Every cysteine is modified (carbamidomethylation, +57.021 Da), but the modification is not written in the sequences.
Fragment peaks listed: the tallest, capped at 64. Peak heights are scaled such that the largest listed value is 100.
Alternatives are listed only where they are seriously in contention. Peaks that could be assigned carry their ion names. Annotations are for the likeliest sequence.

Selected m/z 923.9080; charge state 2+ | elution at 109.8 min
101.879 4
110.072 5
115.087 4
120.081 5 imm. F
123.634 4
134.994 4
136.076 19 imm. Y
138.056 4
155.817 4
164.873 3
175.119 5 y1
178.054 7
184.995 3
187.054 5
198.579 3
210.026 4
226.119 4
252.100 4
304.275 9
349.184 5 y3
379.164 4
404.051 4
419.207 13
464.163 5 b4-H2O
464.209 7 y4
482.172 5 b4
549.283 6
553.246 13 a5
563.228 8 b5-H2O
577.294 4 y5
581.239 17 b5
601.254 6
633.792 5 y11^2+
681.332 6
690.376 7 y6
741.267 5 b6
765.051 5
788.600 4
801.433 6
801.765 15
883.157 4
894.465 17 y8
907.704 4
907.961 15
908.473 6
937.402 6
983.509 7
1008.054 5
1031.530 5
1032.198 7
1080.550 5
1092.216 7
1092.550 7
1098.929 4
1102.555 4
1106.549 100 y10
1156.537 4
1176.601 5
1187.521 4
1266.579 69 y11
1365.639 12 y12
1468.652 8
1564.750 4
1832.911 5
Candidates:
#1 GYTCVCPDGFLLDSSR [0.99]
PTMs: only the fixed ones
Monoisotopic mass: 1845.8026 Da
Share of listed intensity explained: 55%
Bond coverage: 9 of 15
Protein match: Latent-transforming growth factor beta-binding protein 4 (LTBP4, Q8N2S1)
Position in protein: 378-393
Organism: Homo sapiens
Neutral mass: 1845.801 Da

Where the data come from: This sample is of Homo sapiens origin. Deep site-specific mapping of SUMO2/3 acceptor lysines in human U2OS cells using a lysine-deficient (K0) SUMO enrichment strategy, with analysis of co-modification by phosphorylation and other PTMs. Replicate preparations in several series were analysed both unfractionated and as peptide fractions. Sample conditions: strain: U2OS; material: cells; method: Q Exactive HF. MS2 fragmentation method: HCD.